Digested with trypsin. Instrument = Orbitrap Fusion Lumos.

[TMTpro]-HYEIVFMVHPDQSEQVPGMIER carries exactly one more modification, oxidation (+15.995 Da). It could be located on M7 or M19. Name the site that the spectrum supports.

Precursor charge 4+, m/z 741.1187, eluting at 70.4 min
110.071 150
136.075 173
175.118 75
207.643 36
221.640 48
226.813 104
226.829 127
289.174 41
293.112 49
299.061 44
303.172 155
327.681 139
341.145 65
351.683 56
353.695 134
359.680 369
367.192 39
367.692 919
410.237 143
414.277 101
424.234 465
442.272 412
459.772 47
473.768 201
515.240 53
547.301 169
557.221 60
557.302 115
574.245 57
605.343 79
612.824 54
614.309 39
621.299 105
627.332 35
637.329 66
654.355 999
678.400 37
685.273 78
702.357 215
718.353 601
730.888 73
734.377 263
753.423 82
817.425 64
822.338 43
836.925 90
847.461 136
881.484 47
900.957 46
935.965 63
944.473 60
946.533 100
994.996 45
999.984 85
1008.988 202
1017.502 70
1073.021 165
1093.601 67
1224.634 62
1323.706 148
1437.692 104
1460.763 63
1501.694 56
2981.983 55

Ion evidence (y6++ at 359.680, y6+ at 718.353 and b14++ at 1008.988) fits M19, not M7. Assigned site M19: [TMTpro]-HYEIVFMVHPDQSEQVPGM[Oxidation]IER.

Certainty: 0.99
Fragment ions:
* 110.071 = imm. H
* 136.075 = imm. Y
* 175.118 = y1+
* 221.640 = b1++
* 293.112 = int YE
* 303.172 = b2++
* 327.681 = y6-CH4SO++
* 341.145 = int PDQ
* 359.680 = y6++
* 367.692 = b3++
* 414.277 = a1+
* 424.234 = b4++
* 442.272 = b1+
* 473.768 = b5++
* 515.240 = int FMVH
* 547.301 = b6++
* 557.221 = int PDQSE
* 557.302 = y5-CH4SO+
* 612.824 = b7++
* 621.299 = y5+
* 654.355 = y6-CH4SO+
* 685.273 = int PDQSEQ
* 718.353 = y6+
* 730.888 = b9++
* 734.377 = b3+
* 753.423 = y7-CH4SO+
* 817.425 = y7+
* 836.925 = b11++
* 847.461 = b4+
* 881.484 = y8-CH4SO+
* 900.957 = b12++
* 935.965 = b13-NH3++
* 944.473 = b13++
* 946.533 = b5+
* 999.984 = b14-H2O++
* 1008.988 = b14++
* 1073.021 = b15++
* 1093.601 = b6+
* 1224.634 = b7+
* 1323.706 = b8+
* 1437.692 = y13-CH4SO+
* 1460.763 = b9+
* 1501.694 = y13+